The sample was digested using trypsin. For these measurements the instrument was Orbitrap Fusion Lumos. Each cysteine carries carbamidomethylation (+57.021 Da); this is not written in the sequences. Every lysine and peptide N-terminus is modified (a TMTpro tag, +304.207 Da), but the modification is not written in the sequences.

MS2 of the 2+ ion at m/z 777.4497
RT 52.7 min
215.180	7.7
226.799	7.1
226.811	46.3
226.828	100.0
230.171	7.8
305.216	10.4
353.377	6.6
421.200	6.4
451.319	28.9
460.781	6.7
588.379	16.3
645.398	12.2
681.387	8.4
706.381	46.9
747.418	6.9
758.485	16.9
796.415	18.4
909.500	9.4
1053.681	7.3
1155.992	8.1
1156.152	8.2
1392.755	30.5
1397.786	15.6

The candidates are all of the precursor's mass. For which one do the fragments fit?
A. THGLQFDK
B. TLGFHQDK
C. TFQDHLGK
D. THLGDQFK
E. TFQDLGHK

Candidate E: TFQDLGHK. Series b and y, matched ions: 1 for A, 1 for B, 4 for C, 1 for D and 7 for E.

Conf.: high, 99%
Explained peaks: whole tag = 305.216; y_1 = 451.319; y_2 = 588.379; y_3 = 645.398; b_3 = 681.387; y_4 = 758.485; b_4 = 796.415; b_5 = 909.500